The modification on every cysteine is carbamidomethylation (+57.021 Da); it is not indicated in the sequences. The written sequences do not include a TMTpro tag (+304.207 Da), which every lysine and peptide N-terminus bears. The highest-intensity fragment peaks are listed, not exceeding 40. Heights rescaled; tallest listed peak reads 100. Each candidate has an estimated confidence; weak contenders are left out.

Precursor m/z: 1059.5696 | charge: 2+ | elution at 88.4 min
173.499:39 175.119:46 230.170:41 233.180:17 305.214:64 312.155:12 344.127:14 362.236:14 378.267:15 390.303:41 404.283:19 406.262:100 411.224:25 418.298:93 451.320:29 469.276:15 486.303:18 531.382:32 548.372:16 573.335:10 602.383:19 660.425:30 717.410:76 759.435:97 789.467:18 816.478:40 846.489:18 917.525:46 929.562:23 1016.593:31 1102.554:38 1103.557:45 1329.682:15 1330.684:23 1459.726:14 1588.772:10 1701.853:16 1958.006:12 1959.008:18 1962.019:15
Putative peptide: LLEEGAVPMDSVSPTLR (high)
Formula: C86[13C]7H157N21[15N]2O30S | Error: -5.5 ppm | Matched intensity: 55% | Cleavages seen: 11 of 16 | Stretches of unproven order: P8-D10, S11-V12, P14-L16
Peak assignments: y1 (175.119), whole tag (305.214), internal PMD (344.127), a1 (390.303), b1 (418.298), y4-NH3 (469.276), y4 (486.303), b2 (531.382), y5 (573.335), b3 (660.425), y7 (759.435), b4 (789.467), b5 (846.489), b6 (917.525), b7 (1016.593), y10 (1102.554), y10 13C (1103.557), y13 (1329.682), y13 13C (1330.684)

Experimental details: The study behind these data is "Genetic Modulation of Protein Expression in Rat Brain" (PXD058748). Organism of origin: Rattus norvegicus. Experimental condition: material: whole brain. Protease used: trypsin. MS instrument: Orbitrap Fusion | fragmentation: HCD.